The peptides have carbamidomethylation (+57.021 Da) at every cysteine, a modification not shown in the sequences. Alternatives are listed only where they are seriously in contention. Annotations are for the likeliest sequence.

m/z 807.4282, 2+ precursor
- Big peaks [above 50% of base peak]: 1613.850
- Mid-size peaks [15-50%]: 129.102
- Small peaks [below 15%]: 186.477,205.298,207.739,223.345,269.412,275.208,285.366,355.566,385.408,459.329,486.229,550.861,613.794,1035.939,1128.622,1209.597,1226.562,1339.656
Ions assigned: y2+ = 275.208; y4+ = 459.329; y11+ = 1128.622; b6+ = 486.229; b14+ = 1226.562; b14++ = 613.794; b15+ = 1339.656; y1-H2O+ = 129.102; p+ = 1613.850
Assignment: KGGGGEPSGELADAIKK
Match confidence: probable
Other contenders: none close
Mods: none; Molecular formula: C68H116N20O25; Monoisotopic mass: 1612.8420 Da; Protein match: Superoxide dismutase (sodA, A0A060HP82); Protein positions: 101-117; Taxon: Nitrososphaera viennensis; Measured neutral mass: 1612.842 Da

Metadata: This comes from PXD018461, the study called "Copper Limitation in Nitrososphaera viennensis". The sample was taken from Nitrososphaera viennensis EN76. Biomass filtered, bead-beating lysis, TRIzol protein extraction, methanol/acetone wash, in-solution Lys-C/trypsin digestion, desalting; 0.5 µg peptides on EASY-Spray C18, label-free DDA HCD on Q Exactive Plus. The protease used was trypsin. MS/MS acquired on Q Exactive Plus. Charge deconvolution was applied to those fragments whose charge was readable.